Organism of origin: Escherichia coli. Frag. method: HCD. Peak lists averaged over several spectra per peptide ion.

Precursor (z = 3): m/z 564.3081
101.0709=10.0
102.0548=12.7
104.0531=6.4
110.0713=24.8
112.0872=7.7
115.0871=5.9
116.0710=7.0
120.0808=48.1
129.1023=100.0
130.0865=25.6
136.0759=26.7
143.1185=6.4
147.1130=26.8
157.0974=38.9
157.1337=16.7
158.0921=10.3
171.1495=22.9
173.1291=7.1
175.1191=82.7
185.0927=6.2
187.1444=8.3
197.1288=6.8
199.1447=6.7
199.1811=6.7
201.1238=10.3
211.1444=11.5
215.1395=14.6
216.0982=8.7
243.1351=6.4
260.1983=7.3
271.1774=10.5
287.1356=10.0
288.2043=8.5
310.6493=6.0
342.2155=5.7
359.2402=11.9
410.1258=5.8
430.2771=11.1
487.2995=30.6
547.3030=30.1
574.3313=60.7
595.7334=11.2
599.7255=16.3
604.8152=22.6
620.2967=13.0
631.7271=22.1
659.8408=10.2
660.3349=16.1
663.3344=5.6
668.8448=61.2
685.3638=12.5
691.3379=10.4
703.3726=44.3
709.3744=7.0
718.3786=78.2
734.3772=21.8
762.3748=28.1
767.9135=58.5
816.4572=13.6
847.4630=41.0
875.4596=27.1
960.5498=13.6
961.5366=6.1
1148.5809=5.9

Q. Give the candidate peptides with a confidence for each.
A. GVVVQDAALLESGAAIR + a sodium ion in place of a proton (+21.982 Da) (site open)
Est. probability: 99%

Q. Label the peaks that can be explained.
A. 129.1023 [a2], 175.1191 [y1], 718.3786 [y14^2+], 668.8448 [y13^2+], 574.3313 [y6], 767.9135 [y15^2+], 703.3726 [y7], 847.4630 [a9], 157.0974 [b2], 487.2995 [y5], 762.3748 [b8], 875.4596 [b9], 171.1495 [VV-CO internal], 604.8152 [y12^2+], 734.3772 [a8], 660.3349 [y13-NH3^2+], 215.1395 [LE-CO internal], 816.4572 [y8], 620.2967 [b6], 102.0548 [immonium E], 685.3638 [y7-H2O], 359.2402 [y3], 430.2771 [y4], 271.1774 [y2-NH3], 691.3379 [b7], 158.0921 [y1-NH3], 659.8408 [y13-H2O^2+], 101.0709 [immonium Q], 287.1356 [SGAA internal], 216.0982 [SGA internal], 288.2043 [y2], 112.0872 [immonium R-NH3], 709.3744 [y14-H2O^2+], 199.1447 [VV internal], 243.1351 [LE internal], 342.2155 [y3-NH3], 663.3344 [a7]

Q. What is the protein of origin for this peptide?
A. Uncharacterized tRNA/rRNA methyltransferase YfiF (yfiF, P0AGJ5), residues 225 to 241.

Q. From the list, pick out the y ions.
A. y1, y2, y3, y4, y5, y6, y7, y8, y12, y13, y14 and y15.